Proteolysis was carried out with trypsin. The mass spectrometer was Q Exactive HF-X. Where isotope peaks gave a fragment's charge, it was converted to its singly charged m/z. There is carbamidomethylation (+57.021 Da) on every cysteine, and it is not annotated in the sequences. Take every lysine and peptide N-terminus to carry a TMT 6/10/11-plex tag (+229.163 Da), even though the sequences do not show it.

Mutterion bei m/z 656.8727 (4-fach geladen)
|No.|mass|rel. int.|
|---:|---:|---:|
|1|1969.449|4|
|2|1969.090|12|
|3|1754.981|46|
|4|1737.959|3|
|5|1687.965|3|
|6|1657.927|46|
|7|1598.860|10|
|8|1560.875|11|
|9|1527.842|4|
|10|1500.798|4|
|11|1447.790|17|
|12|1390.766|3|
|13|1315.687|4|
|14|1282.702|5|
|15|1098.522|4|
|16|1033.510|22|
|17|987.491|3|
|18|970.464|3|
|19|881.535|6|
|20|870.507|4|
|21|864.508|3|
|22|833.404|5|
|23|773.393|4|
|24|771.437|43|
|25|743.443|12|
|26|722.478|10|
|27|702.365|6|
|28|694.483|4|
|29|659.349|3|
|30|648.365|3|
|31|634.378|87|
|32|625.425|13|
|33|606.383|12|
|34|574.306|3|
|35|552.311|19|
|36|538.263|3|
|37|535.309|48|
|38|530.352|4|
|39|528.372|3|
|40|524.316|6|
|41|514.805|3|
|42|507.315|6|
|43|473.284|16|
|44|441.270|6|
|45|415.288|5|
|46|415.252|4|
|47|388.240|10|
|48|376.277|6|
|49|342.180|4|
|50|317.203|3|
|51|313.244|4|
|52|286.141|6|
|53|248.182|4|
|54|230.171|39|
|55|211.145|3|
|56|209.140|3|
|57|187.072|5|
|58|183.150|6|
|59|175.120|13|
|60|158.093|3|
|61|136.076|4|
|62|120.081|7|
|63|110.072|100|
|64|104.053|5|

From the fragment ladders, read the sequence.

For the precursor at m/z 656.8727 in charge state 4+, the neutral mass is 2623.462 Da.

y series (read from the C-terminus; start 19.018, water plus a proton):
y1 175.120: +156.102 = R
y ion 473.284: +298.164 = a stretch of undetermined residues
y ion 659.349: +186.065 = a gap that fits W, or A + D, or E + G (order open)
y ion 773.393: +114.044 = N
y ion 1033.510: +260.117 = a gap that fits L/I + M(+15.99), or P + Y (order open)
y ion 1390.766: +357.256 = K(+229.16)
y ion 1447.790: +57.024 = G
y ion 1560.875: +113.085 = L/I
y ion 1657.927: +97.052 = P
y ion 1754.981: +97.054 = P
Step from the final y ion to the whole peptide (MH+): 869.49 = a stretch of undetermined residues

b-ion ladder, read starting at the N-terminus, from a single proton (1.007):
b1 317.203: +316.196 = S with the terminal +229.16
b2 388.240: +71.037 = A
b3 535.309: +147.069 = F
b4 634.378: +99.069 = V
b5 771.437: +137.059 = H
b6 870.507: +99.070 = V

Together the steps give SAFVHVPPLGK<gap 260.117>N<gap 186.065><gap 298.164>R, with each open stretch written as its mass. L = Leu or Ile.

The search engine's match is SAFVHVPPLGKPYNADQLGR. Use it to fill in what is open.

Gap 260.117 -> PY (260.116)
Gap 186.065 -> AD (186.064)
Gap 298.164 -> QLG (298.164)
Calculated mass 2623.464 Da; observed 2623.462 Da.

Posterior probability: 99%
Assignments: 110.072 (imm(H)), 120.081 (imm(F)), 136.076 (imm(Y)), 158.093 (y_1-NH3), 175.120 (y_1), 183.150 (int. PL-CO), 187.072 (int. AD), 211.145 (int. PL), 230.171 (whole tag), 317.203 (b_1), 388.240 (b_2), 415.288 (int. GK), 473.284 (y_4), 507.315 (a_3), 528.372 (int. LGK), 535.309 (b_3), 606.383 (a_4), 625.425 (int. PLGK), 634.378 (b_4), 659.349 (y_6), 722.478 (int. PPLGK), 743.443 (a_5), 771.437 (b_5), 773.393 (y_7), 870.507 (b_6), 1033.510 (y_9), 1390.766 (y_10), 1447.790 (y_11), 1560.875 (y_12), 1657.927 (y_13), 1737.959 (y_14-NH3), 1754.981 (y_14)